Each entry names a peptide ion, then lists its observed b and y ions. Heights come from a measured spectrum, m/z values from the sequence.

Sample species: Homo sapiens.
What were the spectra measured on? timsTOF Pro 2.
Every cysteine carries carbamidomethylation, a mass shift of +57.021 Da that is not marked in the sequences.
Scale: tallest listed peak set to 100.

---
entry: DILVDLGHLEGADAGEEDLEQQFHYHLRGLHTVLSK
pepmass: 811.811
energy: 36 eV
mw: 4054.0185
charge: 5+
mz: [1225.632, 854.476, 854.509, 925.426, 982.534, 712.412, 674.841, 780.942, 342.202, 229.118, 1161.111, 684.404, 1103.598, 441.271, 1047.056, 1348.674, 669.382]
intensity: [100, 97, 94, 83, 81, 76, 69, 69, 66, 59, 56, 53, 52, 50, 45, 40, 7]
ann: ["y20²⁺", "y14²⁺", "y8", "b18²⁺", "y16²⁺", "y12²⁺", "b13²⁺", "y13²⁺", "b3", "b2", "y19²⁺", "y6", "y18²⁺", "b4", "y17²⁺", "b13", "b6"]

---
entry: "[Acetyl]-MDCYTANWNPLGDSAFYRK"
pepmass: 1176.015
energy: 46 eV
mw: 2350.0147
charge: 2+
mz: [713.227, 1056.547, 898.307, 1153.600, 771.415, 1267.643, 1567.765]
intensity: [100, 92, 90, 88, 83, 71, 27]
ann: ["b5", "y9", "b7", "y10", "y6", "y11", "y13"]

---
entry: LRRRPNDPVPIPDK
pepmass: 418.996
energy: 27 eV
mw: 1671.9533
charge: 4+
mz: [359.193, 552.823, 503.289, 262.140, 397.249, 569.329, 454.762, 793.490]
intensity: [100, 62, 60, 52, 50, 40, 35, 22]
ann: ["y3", "b9²⁺", "b8²⁺", "y2", "b6²⁺", "y5", "b7²⁺", "b6"]

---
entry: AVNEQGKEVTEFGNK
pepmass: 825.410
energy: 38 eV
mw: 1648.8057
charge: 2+
mz: [465.246, 695.336, 594.288, 955.484, 599.278, 318.177, 414.198, 285.156, 542.257, 923.447, 1051.542, 1108.563, 1332.643, 1236.622, 1185.575, 727.373, 1056.532]
intensity: [100, 97, 95, 93, 90, 87, 86, 70, 61, 50, 46, 41, 39, 33, 32, 31, 9]
ann: ["y4", "y6", "y5", "b9", "b6", "y3", "b4", "b3", "b5", "y8", "y9", "y10", "b12", "y11", "b11", "b7", "b10"]